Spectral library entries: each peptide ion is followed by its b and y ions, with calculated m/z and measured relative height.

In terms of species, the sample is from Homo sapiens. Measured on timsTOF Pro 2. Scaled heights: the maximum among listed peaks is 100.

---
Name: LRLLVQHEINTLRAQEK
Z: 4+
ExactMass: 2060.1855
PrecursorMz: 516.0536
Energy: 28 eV
MZ: [1072.611, 959.527, 958.047, 845.484, 744.436, 723.488, 669.860, 608.862, 601.330, 595.429, 536.809, 496.361, 495.298, 480.267, 475.251, 430.777, 383.277, 372.722]
ab: [31, 72, 7, 71, 51, 70, 72, 100, 81, 57, 75, 84, 92, 89, 64, 72, 36, 19]
ann: ["y9", "y8", "b16(2+)", "y7", "y6", "b6", "y11(2+)", "b10(2+)", "y10(2+)", "b5", "y9(2+)", "b4", "b8(2+)", "y8(2+)", "y4", "b7(2+)", "b3", "y6(2+)"]

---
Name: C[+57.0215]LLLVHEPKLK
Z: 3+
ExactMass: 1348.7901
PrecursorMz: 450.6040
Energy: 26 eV
MZ: [963.599, 865.460, 850.515, 751.446, 614.387, 602.350, 595.387, 538.845, 500.290, 485.345, 482.303, 433.234, 425.761, 388.292, 387.206, 376.227, 368.712, 274.122, 260.197]
ab: [19, 22, 24, 25, 36, 58, 33, 100, 49, 47, 42, 33, 15, 18, 35, 53, 51, 48, 27]
ann: ["y8", "b7", "y7", "y6", "y5", "b10(2+)", "y10(2+)", "y9(2+)", "b4", "y4", "y8(2+)", "b7(2+)", "y7(2+)", "y3", "b3", "y6(2+)", "b6(2+)", "b2", "y2"]

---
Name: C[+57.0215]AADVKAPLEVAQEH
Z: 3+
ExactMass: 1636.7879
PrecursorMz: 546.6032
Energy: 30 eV
MZ: [1121.595, 1055.519, 993.500, 926.476, 922.463, 825.410, 813.392, 739.386, 716.340, 712.326, 703.867, 645.302, 610.835, 583.283, 577.797, 561.301, 528.263, 517.208, 497.254, 484.215, 463.742, 461.735, 418.139, 413.209, 413.178, 407.200, 303.112, 285.119, 232.075]
ab: [27, 52, 66, 41, 89, 22, 28, 33, 47, 100, 46, 47, 56, 82, 53, 75, 57, 60, 52, 98, 55, 73, 33, 63, 87, 57, 56, 42, 31]
ann: ["y10", "b10", "y9", "b9", "y8", "y7", "b8", "y14(2+)", "b7", "y6", "y13(2+)", "b6", "y11(2+)", "y5", "b11(2+)", "y10(2+)", "b10(2+)", "b5", "y9(2+)", "y4", "b9(2+)", "y8(2+)", "b4", "y7(2+)", "y3", "b8(2+)", "b3", "y2", "b2"]

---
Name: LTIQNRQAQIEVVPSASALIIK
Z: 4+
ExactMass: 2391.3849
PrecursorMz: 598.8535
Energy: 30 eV
MZ: [1493.844, 1394.775, 1295.707, 1123.647, 1053.580, 1010.563, 998.624, 925.521, 899.556, 854.484, 802.503, 726.426, 715.471, 697.891, 648.357, 644.434, 583.836, 557.402, 527.294, 499.816, 486.365, 463.264, 456.282, 450.282, 373.281, 260.197]
ab: [13, 16, 26, 30, 17, 25, 14, 15, 100, 33, 36, 6, 21, 19, 44, 24, 69, 35, 61, 34, 19, 26, 19, 61, 17, 24]
ann: ["b13", "b12", "b11", "b21(2+)", "b9", "b19(2+)", "y10", "b8", "y9", "b7", "y8", "b6", "y7", "b12(2+)", "b11(2+)", "y6", "b10(2+)", "y5", "b9(2+)", "y10(2+)", "y4", "b8(2+)", "b4", "y9(2+)", "y3", "y2"]

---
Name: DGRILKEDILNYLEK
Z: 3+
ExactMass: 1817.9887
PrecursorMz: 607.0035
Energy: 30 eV
MZ: [1264.678, 1153.658, 1136.583, 1007.541, 927.489, 892.514, 779.430, 772.428, 715.886, 683.420, 666.346, 634.354, 632.843, 577.332, 568.795, 555.325, 552.303, 520.790, 464.248, 442.241, 406.735, 389.239]
ab: [16, 36, 34, 49, 54, 32, 78, 35, 75, 28, 50, 21, 31, 63, 5, 45, 92, 56, 100, 28, 39, 25]
ann: ["y10", "b10", "y9", "y8", "b8", "y7", "y6", "b13(2+)", "b12(2+)", "b6", "y5", "b11(2+)", "y10(2+)", "b10(2+)", "y9(2+)", "b5", "y4", "b9(2+)", "b8(2+)", "b4", "b7(2+)", "y3"]

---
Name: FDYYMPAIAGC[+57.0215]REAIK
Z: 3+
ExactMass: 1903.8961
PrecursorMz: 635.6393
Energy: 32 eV
MZ: [1479.745, 1316.681, 1185.641, 1088.588, 1017.551, 1001.444, 904.467, 888.360, 879.903, 879.421, 833.430, 823.361, 821.908, 776.408, 740.376, 723.321, 720.270, 658.844, 616.378, 593.324, 589.229, 544.798, 509.279, 452.737, 426.166, 417.219, 388.708, 263.103, 260.197]
ab: [3, 3, 26, 12, 5, 3, 15, 6, 7, 19, 11, 3, 43, 5, 36, 8, 9, 70, 8, 100, 5, 3, 12, 10, 16, 10, 7, 14, 6]
ann: ["y13", "y12", "y11", "y10", "y9", "b8", "y8", "b7", "b15(2+)", "y15(2+)", "y7", "b14(2+)", "y14(2+)", "y6", "y13(2+)", "b12(2+)", "b5", "y12(2+)", "y5", "y11(2+)", "b4", "y10(2+)", "y9(2+)", "y8(2+)", "b3", "y7(2+)", "y6(2+)", "b2", "y2"]

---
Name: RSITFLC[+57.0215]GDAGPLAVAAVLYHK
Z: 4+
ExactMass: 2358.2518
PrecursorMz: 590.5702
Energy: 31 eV
MZ: [1238.726, 1181.704, 1178.562, 1084.651, 1050.504, 971.567, 951.501, 900.530, 878.455, 877.967, 821.424, 801.462, 741.409, 730.425, 718.425, 659.388, 655.385, 619.866, 605.341, 591.356, 589.785, 561.274, 560.319, 486.287, 458.272, 447.235, 401.235, 359.716, 357.224, 284.172]
ab: [25, 8, 21, 32, 20, 19, 27, 25, 33, 36, 28, 20, 40, 18, 64, 31, 34, 56, 67, 63, 35, 32, 20, 42, 46, 35, 36, 100, 29, 31]
ann: ["y12", "y11", "b11", "y10", "b9", "y9", "y18(2+)", "y8", "b7", "y17(2+)", "y16(2+)", "y7", "y15(2+)", "y6", "b6", "y5", "y13(2+)", "y12(2+)", "b5", "y11(2+)", "b11(2+)", "b10(2+)", "y4", "y9(2+)", "b4", "y3", "y7(2+)", "b6(2+)", "b3", "y2"]

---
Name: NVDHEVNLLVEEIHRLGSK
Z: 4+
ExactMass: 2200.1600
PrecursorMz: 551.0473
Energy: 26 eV
MZ: [1262.638, 1068.580, 1034.526, 939.537, 921.442, 810.494, 808.358, 754.433, 697.412, 697.410, 694.315, 640.870, 595.247, 584.328, 560.352, 534.793, 470.272, 405.751, 404.250, 349.209, 291.166]
ab: [3, 28, 48, 16, 66, 26, 28, 60, 59, 71, 44, 66, 31, 100, 60, 52, 57, 53, 23, 49, 33]
ann: ["b11", "y9", "b9", "y8", "b8", "y7", "b7", "y13(2+)", "y12(2+)", "y6", "b6", "y11(2+)", "b5", "y10(2+)", "y5", "y9(2+)", "y8(2+)", "y7(2+)", "y4", "y6(2+)", "y3"]

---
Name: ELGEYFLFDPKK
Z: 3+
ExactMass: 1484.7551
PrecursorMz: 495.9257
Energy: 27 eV
MZ: [1243.636, 1057.572, 894.508, 852.414, 747.440, 739.330, 634.356, 622.322, 593.811, 529.289, 487.287, 447.758, 429.198, 374.224, 372.261]
ab: [7, 80, 63, 50, 78, 45, 70, 82, 82, 61, 43, 29, 31, 84, 100]
ann: ["y10", "y8", "y7", "b7", "y6", "b6", "y5", "y10(2+)", "y9(2+)", "y8(2+)", "y4", "y7(2+)", "b4", "y6(2+)", "y3"]

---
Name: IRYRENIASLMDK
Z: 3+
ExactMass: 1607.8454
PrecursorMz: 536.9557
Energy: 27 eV
MZ: [1016.564, 777.417, 731.877, 718.399, 674.364, 670.337, 664.333, 608.844, 593.296, 552.301, 508.785, 506.264, 393.180, 359.703, 262.140]
ab: [23, 24, 100, 38, 61, 27, 31, 70, 26, 54, 28, 16, 23, 26, 19]
ann: ["b8", "y7", "b12(2+)", "b5", "b11(2+)", "y11(2+)", "y6", "b10(2+)", "y5", "b9(2+)", "b8(2+)", "y4", "y3", "b5(2+)", "y2"]

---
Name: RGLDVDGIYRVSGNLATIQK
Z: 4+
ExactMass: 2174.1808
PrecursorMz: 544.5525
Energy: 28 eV
MZ: [1331.707, 1030.589, 931.521, 894.474, 826.442, 817.947, 808.431, 787.467, 760.433, 751.889, 713.358, 694.868, 675.380, 673.424, 666.357, 656.336, 573.307, 560.340, 541.309, 515.798, 489.303, 442.241, 394.237, 388.255, 327.214, 280.674, 275.171, 214.130]
ab: [21, 15, 15, 12, 27, 11, 59, 19, 47, 97, 53, 36, 63, 35, 50, 34, 52, 55, 10, 7, 100, 87, 39, 35, 57, 52, 23, 35]
ann: ["b12", "y10", "y9", "b17(2+)", "b8", "y15(2+)", "b15(2+)", "y7", "y14(2+)", "b14(2+)", "b7", "b13(2+)", "y12(2+)", "y6", "b12(2+)", "b6", "b10(2+)", "y5", "b5", "y10(2+)", "y4", "b4", "y7(2+)", "y3", "b3", "y5(2+)", "y2", "b2"]